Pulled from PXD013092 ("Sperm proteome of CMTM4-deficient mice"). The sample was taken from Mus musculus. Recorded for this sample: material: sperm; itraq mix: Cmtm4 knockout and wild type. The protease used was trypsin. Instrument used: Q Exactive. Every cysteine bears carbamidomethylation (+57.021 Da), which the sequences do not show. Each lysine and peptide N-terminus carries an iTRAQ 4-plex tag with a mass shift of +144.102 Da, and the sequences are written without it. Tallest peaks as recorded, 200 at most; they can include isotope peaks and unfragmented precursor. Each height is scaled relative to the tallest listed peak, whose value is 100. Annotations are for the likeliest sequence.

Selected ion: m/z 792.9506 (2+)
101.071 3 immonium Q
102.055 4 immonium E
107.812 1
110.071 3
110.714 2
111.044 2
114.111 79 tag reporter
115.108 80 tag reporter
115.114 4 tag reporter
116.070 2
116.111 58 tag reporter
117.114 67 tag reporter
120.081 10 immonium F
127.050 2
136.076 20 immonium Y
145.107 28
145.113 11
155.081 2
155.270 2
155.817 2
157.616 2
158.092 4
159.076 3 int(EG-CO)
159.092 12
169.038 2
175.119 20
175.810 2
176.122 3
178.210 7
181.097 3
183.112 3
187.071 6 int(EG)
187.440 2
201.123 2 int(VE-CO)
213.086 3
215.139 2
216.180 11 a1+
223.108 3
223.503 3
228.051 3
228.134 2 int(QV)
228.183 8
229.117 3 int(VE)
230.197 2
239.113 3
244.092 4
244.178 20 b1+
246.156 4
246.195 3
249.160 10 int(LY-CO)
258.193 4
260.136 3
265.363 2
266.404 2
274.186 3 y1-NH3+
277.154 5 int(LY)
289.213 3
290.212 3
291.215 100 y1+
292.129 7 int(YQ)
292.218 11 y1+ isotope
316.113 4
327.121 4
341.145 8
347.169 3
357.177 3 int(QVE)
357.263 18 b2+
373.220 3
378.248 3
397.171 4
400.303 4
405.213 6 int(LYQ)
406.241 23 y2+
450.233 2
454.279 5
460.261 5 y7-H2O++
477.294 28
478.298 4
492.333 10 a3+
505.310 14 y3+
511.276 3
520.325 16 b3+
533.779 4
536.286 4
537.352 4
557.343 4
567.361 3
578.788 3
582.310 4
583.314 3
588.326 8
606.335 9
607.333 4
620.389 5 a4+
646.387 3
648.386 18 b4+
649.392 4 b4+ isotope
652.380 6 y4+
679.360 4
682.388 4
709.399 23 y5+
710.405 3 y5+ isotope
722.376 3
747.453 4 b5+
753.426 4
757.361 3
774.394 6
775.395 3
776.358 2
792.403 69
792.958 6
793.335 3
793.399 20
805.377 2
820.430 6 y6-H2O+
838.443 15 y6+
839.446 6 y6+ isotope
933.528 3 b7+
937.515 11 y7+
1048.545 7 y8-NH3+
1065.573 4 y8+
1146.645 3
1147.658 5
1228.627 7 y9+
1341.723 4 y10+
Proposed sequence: VLYQVEGFVDK (99%)
Modified residues: only the fixed ones | Elemental formula: C69[13C]6H117N15[15N]2O20 | Matched intensity: 63% | Protein match: Unconventional myosin-Ib (Myo1b, P46735) | Neutral mass: 1583.887 Da